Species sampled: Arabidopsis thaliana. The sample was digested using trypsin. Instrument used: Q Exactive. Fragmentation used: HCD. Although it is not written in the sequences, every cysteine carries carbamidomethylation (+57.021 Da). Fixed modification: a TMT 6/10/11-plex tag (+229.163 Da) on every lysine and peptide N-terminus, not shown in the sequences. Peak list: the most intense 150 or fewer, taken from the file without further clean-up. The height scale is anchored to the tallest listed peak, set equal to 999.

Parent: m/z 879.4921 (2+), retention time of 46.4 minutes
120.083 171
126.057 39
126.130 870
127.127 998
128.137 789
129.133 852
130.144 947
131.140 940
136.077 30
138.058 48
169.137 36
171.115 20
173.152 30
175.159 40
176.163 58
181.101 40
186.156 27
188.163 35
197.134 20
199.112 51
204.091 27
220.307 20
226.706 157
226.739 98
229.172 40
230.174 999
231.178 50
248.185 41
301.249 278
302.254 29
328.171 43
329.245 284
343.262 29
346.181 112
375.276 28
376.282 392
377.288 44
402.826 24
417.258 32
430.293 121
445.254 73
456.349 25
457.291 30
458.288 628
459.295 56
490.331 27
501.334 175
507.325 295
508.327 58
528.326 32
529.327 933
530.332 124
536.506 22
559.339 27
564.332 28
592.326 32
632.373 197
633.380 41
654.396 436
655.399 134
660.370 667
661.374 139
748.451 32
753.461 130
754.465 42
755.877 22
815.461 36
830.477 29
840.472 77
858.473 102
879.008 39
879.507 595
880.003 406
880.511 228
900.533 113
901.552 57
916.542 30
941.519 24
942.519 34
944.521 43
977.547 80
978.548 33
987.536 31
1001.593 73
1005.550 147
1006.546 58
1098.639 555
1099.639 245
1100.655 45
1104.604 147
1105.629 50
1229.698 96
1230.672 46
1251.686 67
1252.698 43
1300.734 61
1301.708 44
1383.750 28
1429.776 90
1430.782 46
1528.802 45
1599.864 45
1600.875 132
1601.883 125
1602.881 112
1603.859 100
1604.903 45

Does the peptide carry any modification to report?
Modifications to report: none.

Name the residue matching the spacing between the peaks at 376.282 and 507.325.
The residue mass of methionine (M) is 131.040, which matches the gap of 131.043.

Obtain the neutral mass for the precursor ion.
1756.970 Da [(m/z − 1.00728) × 2].

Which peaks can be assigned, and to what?
376.282 y1 +K | 507.325 y2 +M | 654.396 y3 +F | 753.461 y4 +V | 900.533 y5 +F | 1001.593 y6 +T | 1098.639 y7 +P | 1229.698 y8 +M | 1300.734 y9 +A | 1429.776 y10 +E | 329.245 b1 +V | 458.288 b2 +E | 529.327 b3 +A | 660.370 b4 +M | 858.473 b6 +PT | 1005.550 b7 +F | 1104.604 b8 +V | 1251.686 b9 +F | 840.472 b6-18 | 987.536 b7-18 | 301.249 a1 | 430.293 a2 | 501.334 a3 | 632.373 a4 | 830.477 a6 | 977.547 a7 | 879.507 prec^2 | 171.115 int. PT-28 | 181.101 int. PT-18 | 199.112 int. PT | 328.171 int. PTF-18 | 346.181 int. PTF | 445.254 int. PTFV | 592.326 int. PTFVF | 120.083 immonium F | 230.174 intact tag | 126.130 reporter ion | 127.127 reporter ion | 128.137 reporter ion | 129.133 reporter ion | 130.144 reporter ion | 131.140 reporter ion | 231.178 intact tag isotope | 302.254 a1 isotope | 377.288 y1 isotope | 459.295 b2 isotope | 508.327 y2 isotope | 530.332 b3 isotope | 633.380 a4 isotope | 655.399 y3 isotope | 661.374 b4 isotope | 754.465 y4 isotope | 880.003 prec^2 isotope | 880.511 prec^2 2nd isotope | 978.548 a7 isotope | 1006.546 b7 isotope | 1099.639 y7 isotope | 1100.655 y7 2nd isotope | 1252.698 b9 isotope | 1430.782 y10 isotope

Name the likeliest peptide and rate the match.
1. VEAMPTFVFMK | fairly high

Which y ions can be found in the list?
y1, y2, y3, y4, y5, y6, y7, y8, y9 and y10.